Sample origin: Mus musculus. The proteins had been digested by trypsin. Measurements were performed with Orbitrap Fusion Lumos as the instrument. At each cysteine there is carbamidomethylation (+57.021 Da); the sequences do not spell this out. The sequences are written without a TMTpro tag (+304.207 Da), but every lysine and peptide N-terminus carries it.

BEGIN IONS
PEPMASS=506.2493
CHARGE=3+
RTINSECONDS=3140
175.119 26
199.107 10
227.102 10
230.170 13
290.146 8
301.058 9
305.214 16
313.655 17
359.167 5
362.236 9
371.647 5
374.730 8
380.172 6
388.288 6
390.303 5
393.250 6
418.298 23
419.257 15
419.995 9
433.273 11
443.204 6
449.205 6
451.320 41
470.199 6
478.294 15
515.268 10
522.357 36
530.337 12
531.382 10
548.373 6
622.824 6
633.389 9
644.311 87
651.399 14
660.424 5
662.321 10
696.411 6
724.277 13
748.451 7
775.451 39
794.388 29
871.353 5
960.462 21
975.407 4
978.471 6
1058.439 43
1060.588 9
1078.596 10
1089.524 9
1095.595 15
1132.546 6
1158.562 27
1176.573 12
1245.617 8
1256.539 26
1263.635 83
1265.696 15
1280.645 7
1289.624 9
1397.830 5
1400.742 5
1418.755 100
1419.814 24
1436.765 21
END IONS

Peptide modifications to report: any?
Yes. What should be reported: phosphorylation on S7.

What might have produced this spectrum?
LIEDERS(ph)DR
Assignment confidence: secure

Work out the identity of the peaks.
175.12 y1
290.15 y2
305.21 intact tag
359.17 y3-H3PO4
371.65 y5(2+)
380.17 y6-H3PO4(2+)
390.30 a1
418.30 b1
515.27 y4-H3PO4
531.38 b2
622.82 b8-H3PO4(2+)
644.31 y5-H3PO4
660.42 b3
724.28 y5-H2O
775.45 b4
1060.59 b6

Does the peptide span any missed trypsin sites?
1 altogether: after R6.

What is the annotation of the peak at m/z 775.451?
The peak at m/z 775.451 is the ion b4, which here means the first 4 residues (LIED), charge 1+.

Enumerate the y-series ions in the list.
y1, y2 and y5.

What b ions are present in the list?
b1, b2, b3, b4 and b6.